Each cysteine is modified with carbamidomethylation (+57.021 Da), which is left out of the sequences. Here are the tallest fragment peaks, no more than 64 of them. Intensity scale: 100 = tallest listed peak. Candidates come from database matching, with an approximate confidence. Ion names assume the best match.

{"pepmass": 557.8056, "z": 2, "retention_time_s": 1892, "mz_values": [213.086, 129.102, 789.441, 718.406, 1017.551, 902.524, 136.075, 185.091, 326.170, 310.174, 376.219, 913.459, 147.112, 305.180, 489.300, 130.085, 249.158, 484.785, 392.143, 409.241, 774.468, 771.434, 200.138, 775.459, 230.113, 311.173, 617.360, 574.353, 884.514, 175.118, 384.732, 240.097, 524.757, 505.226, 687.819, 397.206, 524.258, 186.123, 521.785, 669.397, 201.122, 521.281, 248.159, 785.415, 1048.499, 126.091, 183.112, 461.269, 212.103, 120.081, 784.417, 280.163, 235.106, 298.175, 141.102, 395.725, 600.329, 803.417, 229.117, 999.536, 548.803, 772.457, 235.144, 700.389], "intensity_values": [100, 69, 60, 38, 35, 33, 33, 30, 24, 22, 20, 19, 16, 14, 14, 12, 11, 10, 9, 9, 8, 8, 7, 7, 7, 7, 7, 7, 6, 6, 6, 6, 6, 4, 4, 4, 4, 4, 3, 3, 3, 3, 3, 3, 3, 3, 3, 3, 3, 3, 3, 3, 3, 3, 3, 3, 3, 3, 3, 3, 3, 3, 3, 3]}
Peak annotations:
| m/z | ion |
|---|---|
| 129.10 | y1-H2O |
| 130.09 | y1-NH3 |
| 147.11 | y1 |
| 185.09 | a2 |
| 201.12 | DI-CO internal |
| 212.10 | TQ-H2O internal |
| 213.09 | b2 |
| 229.12 | DI internal |
| 230.11 | TQ internal |
| 248.16 | y2 |
| 298.18 | a3 |
| 305.18 | y3 |
| 326.17 | b3 |
| 376.22 | y4 |
| 397.21 | b4 |
| 489.30 | y5 |
| 548.80 | prec-H2O++ |
| 600.33 | y6-NH3 |
| 617.36 | y6 |
| 700.39 | y7-H2O |
| 718.41 | y7 |
| 771.43 | y8-H2O |
| 789.44 | y8 |
| 884.51 | y9-H2O |
| 902.52 | y9 |
| 999.54 | y10-H2O |
| 1017.55 | y10 |
Best candidate: PDIATQLAGTK (very strong)
Modified residues: none | Mass error: -5.7 ppm | Bond coverage: 10 of 10 | Source protein: Glutathione synthetase (GSS, P48637) | Order taken from the database: none

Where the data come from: Sample source (organism): Homo sapiens. Sample conditions: run type: fraction series; strain: HEK293; material: cells; dose: 1 mg peptide; fraction: 04. The technique used to fragment the peptides was HCD.